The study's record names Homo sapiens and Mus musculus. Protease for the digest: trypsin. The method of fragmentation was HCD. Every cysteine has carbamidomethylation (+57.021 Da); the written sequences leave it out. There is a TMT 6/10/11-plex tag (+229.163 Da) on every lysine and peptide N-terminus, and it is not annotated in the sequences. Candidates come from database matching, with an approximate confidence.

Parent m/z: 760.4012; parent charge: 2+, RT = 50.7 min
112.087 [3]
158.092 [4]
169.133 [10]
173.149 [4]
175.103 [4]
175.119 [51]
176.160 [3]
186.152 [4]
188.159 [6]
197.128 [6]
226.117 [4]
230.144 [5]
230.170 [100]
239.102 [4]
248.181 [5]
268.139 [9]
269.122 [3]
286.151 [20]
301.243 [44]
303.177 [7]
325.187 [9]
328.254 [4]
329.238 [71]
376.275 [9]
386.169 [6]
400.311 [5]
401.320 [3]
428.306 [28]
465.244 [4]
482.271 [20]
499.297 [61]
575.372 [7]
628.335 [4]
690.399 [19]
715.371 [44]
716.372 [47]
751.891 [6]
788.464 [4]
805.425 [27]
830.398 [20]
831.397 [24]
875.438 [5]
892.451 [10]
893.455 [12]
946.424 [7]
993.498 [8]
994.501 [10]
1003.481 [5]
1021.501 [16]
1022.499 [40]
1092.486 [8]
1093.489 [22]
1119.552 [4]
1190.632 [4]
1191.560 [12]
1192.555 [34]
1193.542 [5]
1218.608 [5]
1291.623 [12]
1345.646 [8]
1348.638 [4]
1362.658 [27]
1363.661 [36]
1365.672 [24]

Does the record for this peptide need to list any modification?
The answer is no.

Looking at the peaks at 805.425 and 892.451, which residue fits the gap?
The match is serine (S): gap 87.026, residue mass 87.032.

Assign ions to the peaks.
y1 +R (175.12), y2 +Q (303.18), y4 +PV (499.30), y5 +E (628.34), y6 +S (715.37), y7 +D (830.40), y9 +FD (1092.49), y10 +V (1191.56), b1 +V (329.24), b2 +V (428.31), b3 +F (575.37), b4 +D (690.40), b5 +D (805.43), b6 +S (892.45), b7 +E (1021.50), y1-NH3 (158.09), y2-NH3 (286.15), y4-NH3 (482.27), b7-H2O (1003.48), a1 (301.24), a2 (400.31), precursor-NH3^2+ (751.89), internal PV-CO (169.13), internal PV (197.13), internal PVQ (325.19), immonium R-NH3 (112.09), whole tag (230.17)

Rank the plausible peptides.
1. VVFDDSEPVQR (0.99)